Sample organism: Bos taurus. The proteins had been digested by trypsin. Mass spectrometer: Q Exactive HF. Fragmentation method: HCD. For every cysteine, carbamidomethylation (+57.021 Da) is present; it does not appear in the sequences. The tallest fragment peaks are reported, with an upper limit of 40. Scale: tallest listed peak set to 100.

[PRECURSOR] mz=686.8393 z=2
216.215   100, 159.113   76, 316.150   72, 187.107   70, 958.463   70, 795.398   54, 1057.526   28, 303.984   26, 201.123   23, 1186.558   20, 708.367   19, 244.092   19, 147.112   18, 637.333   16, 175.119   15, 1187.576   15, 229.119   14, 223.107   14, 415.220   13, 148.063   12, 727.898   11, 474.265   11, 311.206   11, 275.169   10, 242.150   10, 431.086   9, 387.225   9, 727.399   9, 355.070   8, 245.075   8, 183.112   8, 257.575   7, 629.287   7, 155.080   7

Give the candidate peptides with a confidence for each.
SVEVYSAYNNVK
Confidence in the match: confident

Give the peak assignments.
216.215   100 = ?, 159.113   76 = a2, 316.150   72 = b3, 187.107   70 = b2, 958.463   70 = y8, 795.398   54 = y7, 1057.526   28 = y9, 303.984   26 = ?, 201.123   23 = int(VE-CO), 1186.558   20 = ?, 708.367   19 = y6, 244.092   19 = ?, 147.112   18 = y1, 637.333   16 = y5, 175.119   15 = ?, 1187.576   15 = ?, 229.119   14 = int(VE), 223.107   14 = ?, 415.220   13 = b4, 148.063   12 = ?, 727.898   11 = ?, 474.265   11 = y4, 311.206   11 = ?, 275.169   10 = ?, 242.150   10 = ?, 431.086   9 = ?, 387.225   9 = a4, 727.399   9 = ?, 355.070   8 = ?, 245.075   8 = ?, 183.112   8 = ?, 257.575   7 = ?, 629.287   7 = ?, 155.080   7 = ?